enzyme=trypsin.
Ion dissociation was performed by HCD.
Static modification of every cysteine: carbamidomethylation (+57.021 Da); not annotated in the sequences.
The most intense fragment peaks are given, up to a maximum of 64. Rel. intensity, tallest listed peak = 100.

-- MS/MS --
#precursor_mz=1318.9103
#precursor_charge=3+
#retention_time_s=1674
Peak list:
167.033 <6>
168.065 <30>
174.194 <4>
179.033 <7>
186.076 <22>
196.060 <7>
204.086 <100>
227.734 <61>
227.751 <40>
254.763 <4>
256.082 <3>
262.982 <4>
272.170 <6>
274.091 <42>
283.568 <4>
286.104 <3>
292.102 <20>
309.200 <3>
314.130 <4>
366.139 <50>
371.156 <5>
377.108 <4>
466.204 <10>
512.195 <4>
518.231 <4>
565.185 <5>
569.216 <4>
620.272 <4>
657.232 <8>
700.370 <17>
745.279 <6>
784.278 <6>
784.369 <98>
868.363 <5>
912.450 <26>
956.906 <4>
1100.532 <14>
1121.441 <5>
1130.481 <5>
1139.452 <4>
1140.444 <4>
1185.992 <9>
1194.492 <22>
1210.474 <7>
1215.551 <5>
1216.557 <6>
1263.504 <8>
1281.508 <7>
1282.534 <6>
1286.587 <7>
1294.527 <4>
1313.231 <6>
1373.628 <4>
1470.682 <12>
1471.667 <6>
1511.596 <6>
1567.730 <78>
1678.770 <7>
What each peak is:
  272.170 y2
  700.370 y6
  912.450 y8
  1100.532 y10
  1215.551 y11
  1286.587 y12
  1373.628 y13
  1470.682 y14
  1567.730 y15
  784.369 y15++
  466.204 b5
  1139.452 b11
  1210.474 b12
  1281.508 b13
  1511.596 b15
  1130.481 b23++
  1194.492 b24++
  1678.770 y16-NH3
  1121.441 b11-H2O
  1263.504 b13-H2O
  1185.992 b24-NH3++
  1282.534 b26-H2O++
  1313.231 precursor-NH3+++
  371.156 int(PSAD)
  1216.557 y11 iso1
Top candidate: EGAHAPCASEEAATESSESGSTLQPPSADSTPDVNQSPR, probability 90%
PTMs: only the fixed ones
Calculated monoisotopic mass: 3953.7093 Da
Matched intensity: 44%
Bond coverage: 15 of 38